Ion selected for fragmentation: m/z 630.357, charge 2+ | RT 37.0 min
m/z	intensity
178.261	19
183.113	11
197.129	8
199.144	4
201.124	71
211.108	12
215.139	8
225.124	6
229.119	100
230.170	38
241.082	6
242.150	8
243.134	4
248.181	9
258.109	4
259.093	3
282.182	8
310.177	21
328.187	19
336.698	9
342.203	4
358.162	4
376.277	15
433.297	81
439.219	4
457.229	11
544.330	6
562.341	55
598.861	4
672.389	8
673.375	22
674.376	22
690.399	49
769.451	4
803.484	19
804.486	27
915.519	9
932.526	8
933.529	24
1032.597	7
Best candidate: EVVEIQEGK(tmt)
Assignment confidence: 99%
Modifications: a TMT 6/10/11-plex tag on K9
Molecular formula: C52[13C]4H95N12[15N]O19
Matched intensity: 78%
Order not fixed by the main ion series: E1-V2
Assignments: [(199.144, "internal VV"), (201.124, "a2+"), (211.108, "b2-H2O+"), (215.139, "internal EI-CO"), (225.124, "internal EI-H2O"), (229.119, "b2+"), (230.170, "whole tag"), (242.150, "internal IQ"), (243.134, "internal EI"), (258.109, "internal QE"), (310.177, "b3-H2O+"), (328.187, "b3+"), (336.698, "y4-H2O++"), (342.203, "internal VEI"), (376.277, "y1+"), (433.297, "y2+"), (439.219, "b4-H2O+"), (457.229, "b4+"), (544.330, "y3-H2O+"), (562.341, "y3+"), (672.389, "y4-H2O+"), (673.375, "y4-NH3+"), (690.399, "y4+"), (803.484, "y5+"), (932.526, "y6+")]

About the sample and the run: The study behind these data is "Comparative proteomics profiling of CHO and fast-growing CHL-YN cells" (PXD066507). Organism of origin: Cricetulus griseus. The study compares the proteomes of antibody-producing Chinese hamster lung (CHL-YN) cells, antibody-producing CHO-K1 cells and Chinese hamster lung tissue. The aim is to find which features of the fast-growing CHL-YN host come from the tissue and which are unique to the cell line. Biological triplicates of each group were TMT10plex-labelled, pooled and fractionated into 24 fractions, so each run holds all groups. The enzyme used for digestion was trypsin. Fragmentation: HCD; instrument: Orbitrap Fusion Lumos.